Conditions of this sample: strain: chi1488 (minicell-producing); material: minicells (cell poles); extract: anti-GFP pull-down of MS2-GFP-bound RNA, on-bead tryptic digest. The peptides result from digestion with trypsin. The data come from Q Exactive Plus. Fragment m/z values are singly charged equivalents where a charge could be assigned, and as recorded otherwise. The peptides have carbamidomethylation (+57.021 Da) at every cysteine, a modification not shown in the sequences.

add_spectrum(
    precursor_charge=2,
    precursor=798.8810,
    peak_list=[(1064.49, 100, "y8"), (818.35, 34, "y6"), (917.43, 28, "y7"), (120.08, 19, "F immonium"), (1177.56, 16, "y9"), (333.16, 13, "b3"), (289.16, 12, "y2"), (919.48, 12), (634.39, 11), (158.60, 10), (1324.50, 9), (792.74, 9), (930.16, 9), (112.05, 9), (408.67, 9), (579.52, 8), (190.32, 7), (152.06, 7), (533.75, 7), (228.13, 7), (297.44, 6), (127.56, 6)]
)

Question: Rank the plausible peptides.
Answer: FANSLFVNNWDNR
Posterior probability: 99%

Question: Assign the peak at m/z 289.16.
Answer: It is y2 at m/z 289.16: the last 2 residues (NR), charge 1+.

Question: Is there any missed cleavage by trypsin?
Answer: None present.

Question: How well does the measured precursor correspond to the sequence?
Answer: The m/z should be 798.8813 in theory, so the error is -0.4 ppm.

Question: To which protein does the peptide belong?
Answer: Glucose-6-phosphate 1-dehydrogenase (zwf, Q8XCJ6), residues 192 to 204.